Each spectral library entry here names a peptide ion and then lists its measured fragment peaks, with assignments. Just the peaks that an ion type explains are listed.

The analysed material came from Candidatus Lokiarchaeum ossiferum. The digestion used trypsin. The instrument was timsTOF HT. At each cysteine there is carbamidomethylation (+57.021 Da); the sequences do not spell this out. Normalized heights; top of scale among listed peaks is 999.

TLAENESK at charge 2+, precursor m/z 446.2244
234.1427 ... 14 (y2)
345.1761 ... 29 (y3-H2O)
373.1353 ... 13 (int ENE)
444.1703 ... 42 (int AENE)
460.1974 ... 30 (y4-NH3)
477.2313 ... 63 (y4)
588.2649 ... 33 (y5-H2O)
589.2457 ... 13 (y5-NH3)
606.2718 ... 138 (y5)
659.2998 ... 47 (y6-H2O)
660.2800 ... 16 (y6-NH3)
677.3096 ... 999 (y6)
790.3967 ... 72 (y7)
Confidence: 0.99

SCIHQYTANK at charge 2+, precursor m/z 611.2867
244.1278 ... 284 (y2-NH3)
433.2373 ... 323 (y4)
487.7539 ... 443 (y8²⁺)
596.3026 ... 475 (y5)
724.3692 ... 420 (y6)
789.3365 ... 353 (b6)
861.4229 ... 999 (y7)
872.3659 ... 288 (b7-H2O)
890.3806 ... 383 (b7)
961.4370 ... 288 (b8)
1075.4651 ... 424 (b9)
Confidence: 0.99

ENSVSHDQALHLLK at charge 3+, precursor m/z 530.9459
313.1150 ... 251 (b3-H2O)
510.3419 ... 642 (y4)
537.8073 ... 262 (y9²⁺)
581.3176 ... 999 (y10²⁺)
601.2725 ... 283 (b11-NH3²⁺)
623.4121 ... 308 (y5)
630.8629 ... 244 (y11²⁺)
674.3704 ... 334 (y12²⁺)
694.4698 ... 330 (y6)
722.8679 ... 281 (b13²⁺)
731.3937 ... 815 (y13²⁺)
751.3111 ... 292 (b7-H2O)
937.5532 ... 458 (y8)
Confidence: 0.99

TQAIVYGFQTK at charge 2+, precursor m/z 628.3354
230.1111 ... 188 (b2)
248.1614 ... 21 (y2)
283.1383 ... 22 (b3-H2O)
284.1234 ... 39 (b3-NH3)
301.1488 ... 402 (b3)
313.1855 ... 23 (int QAI)
376.2158 ... 48 (y3)
386.2409 ... 45 (a4)
397.2092 ... 38 (b4-NH3)
414.2333 ... 104 (b4)
496.2190 ... 72 (int YGFQ)
496.2808 ... 27 (b5-NH3)
513.2997 ... 42 (b5)
523.2875 ... 54 (y4)
568.8071 ... 44 (y10-H2O²⁺)
569.3105 ... 56 (y10-NH3²⁺)
580.3093 ... 434 (y5)
619.3304 ... 57 (p-H2O²⁺)
676.3644 ... 28 (b6)
726.3580 ... 25 (y6-NH3)
743.3745 ... 807 (y6)
824.4221 ... 21 (y7-H2O)
825.4044 ... 21 (y7-NH3)
842.4428 ... 999 (y7)
955.5229 ... 461 (y8)
1026.5637 ... 814 (y9)
1137.6089 ... 22 (y10-NH3)
Confidence: 0.99